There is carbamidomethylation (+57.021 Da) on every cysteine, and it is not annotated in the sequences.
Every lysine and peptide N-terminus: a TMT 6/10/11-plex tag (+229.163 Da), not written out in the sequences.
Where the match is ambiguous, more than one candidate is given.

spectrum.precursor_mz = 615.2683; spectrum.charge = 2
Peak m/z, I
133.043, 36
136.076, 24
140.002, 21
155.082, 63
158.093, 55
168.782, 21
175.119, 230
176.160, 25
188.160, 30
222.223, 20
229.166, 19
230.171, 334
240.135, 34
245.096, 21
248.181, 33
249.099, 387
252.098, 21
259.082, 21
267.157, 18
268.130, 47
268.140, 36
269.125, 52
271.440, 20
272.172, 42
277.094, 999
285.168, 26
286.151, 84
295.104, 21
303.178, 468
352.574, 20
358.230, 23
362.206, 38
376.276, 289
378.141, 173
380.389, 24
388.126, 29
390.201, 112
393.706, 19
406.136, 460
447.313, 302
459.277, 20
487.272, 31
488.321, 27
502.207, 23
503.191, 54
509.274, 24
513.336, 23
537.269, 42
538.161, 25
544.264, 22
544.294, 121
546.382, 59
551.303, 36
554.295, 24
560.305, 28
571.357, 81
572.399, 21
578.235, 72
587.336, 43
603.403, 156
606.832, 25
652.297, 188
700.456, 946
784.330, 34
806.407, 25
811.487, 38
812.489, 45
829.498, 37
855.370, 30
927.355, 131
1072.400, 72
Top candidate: CFDCDQR
Estimated confidence: firm
Also possible: none in contention
PTMs: only the fixed ones; Intensity explained: 26%; Bonds covered: 5 of 6; Source protein: Arf-GAP domain and FG repeat-containing protein 1 (Agfg1, Q8K2K6); Taxon: Mus musculus; Precursor neutral mass: 1228.522 Da; Order taken from the database: C4-D5
Assigned peaks:
133.043: imm C(cam)
158.093: y1-NH3+
175.119: y1+
230.171: cleaved tag
285.168: y2-H2O+
286.151: y2-NH3+
303.178: y2+
362.206: a1+
390.201: b1+
509.274: a2+
537.269: b2+
538.161: int FDCD
578.235: y4+
652.297: b3+
927.355: b5+

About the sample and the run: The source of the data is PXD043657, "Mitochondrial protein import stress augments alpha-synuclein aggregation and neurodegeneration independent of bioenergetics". Sample from Mus musculus. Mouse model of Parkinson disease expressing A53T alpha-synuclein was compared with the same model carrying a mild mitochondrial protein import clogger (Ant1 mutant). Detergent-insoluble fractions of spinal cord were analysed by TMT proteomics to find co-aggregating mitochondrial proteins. Conditions of this sample: material: spinal cord, Triton X-100 insoluble fraction; extract: 0.5% Triton X-100 insoluble fraction. Proteins were cut into peptides with trypsin. The spectra were recorded on Orbitrap Fusion Lumos.